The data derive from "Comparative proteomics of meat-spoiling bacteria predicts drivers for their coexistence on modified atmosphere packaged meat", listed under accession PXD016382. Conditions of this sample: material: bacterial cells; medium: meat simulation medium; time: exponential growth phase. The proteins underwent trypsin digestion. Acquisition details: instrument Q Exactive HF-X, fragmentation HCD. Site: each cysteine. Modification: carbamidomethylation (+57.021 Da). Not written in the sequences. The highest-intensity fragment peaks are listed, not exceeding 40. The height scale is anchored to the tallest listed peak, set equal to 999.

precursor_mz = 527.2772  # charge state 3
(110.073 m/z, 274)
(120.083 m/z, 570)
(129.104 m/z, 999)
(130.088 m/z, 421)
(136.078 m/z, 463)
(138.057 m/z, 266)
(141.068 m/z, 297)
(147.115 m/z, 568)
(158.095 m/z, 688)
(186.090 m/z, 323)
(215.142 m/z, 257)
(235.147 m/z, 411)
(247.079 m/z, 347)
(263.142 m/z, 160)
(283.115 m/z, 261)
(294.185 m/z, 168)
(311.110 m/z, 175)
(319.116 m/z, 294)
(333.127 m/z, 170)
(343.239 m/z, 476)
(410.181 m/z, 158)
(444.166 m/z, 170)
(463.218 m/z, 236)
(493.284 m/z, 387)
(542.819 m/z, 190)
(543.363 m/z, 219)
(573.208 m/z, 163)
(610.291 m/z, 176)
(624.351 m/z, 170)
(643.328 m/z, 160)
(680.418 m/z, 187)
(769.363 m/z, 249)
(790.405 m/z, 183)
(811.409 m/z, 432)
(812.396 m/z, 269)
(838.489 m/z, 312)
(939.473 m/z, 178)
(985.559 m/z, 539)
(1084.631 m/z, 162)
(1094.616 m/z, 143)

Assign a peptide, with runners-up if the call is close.
NAM[Oxidation]YVFSAHSLPVK, 0.99

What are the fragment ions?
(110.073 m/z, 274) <imm(H)>
(120.083 m/z, 570) <imm(F)>
(129.104 m/z, 999) <y1-H2O>
(130.088 m/z, 421) <y1-NH3>
(136.078 m/z, 463) <imm(Y)>
(138.057 m/z, 266) <unassigned>
(141.068 m/z, 297) <unassigned>
(147.115 m/z, 568) <y1>
(158.095 m/z, 688) <a2>
(186.090 m/z, 323) <b2>
(215.142 m/z, 257) <unassigned>
(235.147 m/z, 411) <int(YV-CO)>
(247.079 m/z, 347) <unassigned>
(263.142 m/z, 160) <int(YV)>
(283.115 m/z, 261) <int(M[Oxidation]Y-CO)>
(294.185 m/z, 168) <unassigned>
(311.110 m/z, 175) <int(M[Oxidation]Y)>
(319.116 m/z, 294) <unassigned>
(333.127 m/z, 170) <b3>
(343.239 m/z, 476) <y3>
(410.181 m/z, 158) <int(M[Oxidation]YV)>
(444.166 m/z, 170) <unassigned>
(463.218 m/z, 236) <unassigned>
(493.284 m/z, 387) <y9++>
(542.819 m/z, 190) <y10++>
(543.363 m/z, 219) <unassigned>
(573.208 m/z, 163) <unassigned>
(610.291 m/z, 176) <b11-H2O++>
(624.351 m/z, 170) <y11++>
(643.328 m/z, 160) <unassigned>
(680.418 m/z, 187) <y6>
(769.363 m/z, 249) <unassigned>
(790.405 m/z, 183) <unassigned>
(811.409 m/z, 432) <unassigned>
(812.396 m/z, 269) <unassigned>
(838.489 m/z, 312) <y8>
(939.473 m/z, 178) <unassigned>
(985.559 m/z, 539) <y9>
(1084.631 m/z, 162) <y10>
(1094.616 m/z, 143) <unassigned>

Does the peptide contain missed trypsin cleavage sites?
The peptide contains none.